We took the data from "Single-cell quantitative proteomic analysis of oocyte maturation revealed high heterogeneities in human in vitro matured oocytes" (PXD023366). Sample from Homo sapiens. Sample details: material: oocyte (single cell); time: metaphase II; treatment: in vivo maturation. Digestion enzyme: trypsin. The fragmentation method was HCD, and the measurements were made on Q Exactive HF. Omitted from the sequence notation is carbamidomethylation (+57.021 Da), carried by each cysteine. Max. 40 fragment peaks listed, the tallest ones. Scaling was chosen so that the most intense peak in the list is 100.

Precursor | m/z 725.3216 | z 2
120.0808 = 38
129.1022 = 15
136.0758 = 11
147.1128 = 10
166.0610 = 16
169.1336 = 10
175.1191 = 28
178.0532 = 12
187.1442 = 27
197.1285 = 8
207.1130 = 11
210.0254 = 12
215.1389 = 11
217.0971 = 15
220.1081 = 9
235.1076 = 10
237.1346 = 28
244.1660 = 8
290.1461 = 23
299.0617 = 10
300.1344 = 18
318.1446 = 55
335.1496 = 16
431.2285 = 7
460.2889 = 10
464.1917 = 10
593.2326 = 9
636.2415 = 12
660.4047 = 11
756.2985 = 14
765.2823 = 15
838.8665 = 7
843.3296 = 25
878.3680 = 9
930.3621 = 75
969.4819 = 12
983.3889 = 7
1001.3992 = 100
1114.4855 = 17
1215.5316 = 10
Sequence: FSTIASSYEECR [0.99]
Modifications: only the fixed ones; Elemental formula: C61H92N16O23S; Calculated mass: 1448.6242 Da; Precursor mass error: +3.1 ppm; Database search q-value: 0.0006; Protein: Dipeptidyl peptidase 3 (DPP3, Q9NY33); Location: 499-510
Explained peaks: imm. F (120.08) | imm. Y (136.08) | y(1) (175.12) | int TI-CO (187.14) | int TI-H2O (197.13) | a(2) (207.11) | int TI (215.14) | b(2)-H2O (217.10) | b(2) (235.11) | b(3)-H2O (318.14) | y(2) (335.15) | b(4)-H2O (431.23) | y(3) (464.19) | y(4) (593.23) | y(5) (756.30) | y(6) (843.33) | y(7) (930.36) | y(8)-H2O (983.39) | y(8) (1001.40) | y(9) (1114.49) | y(10) (1215.53)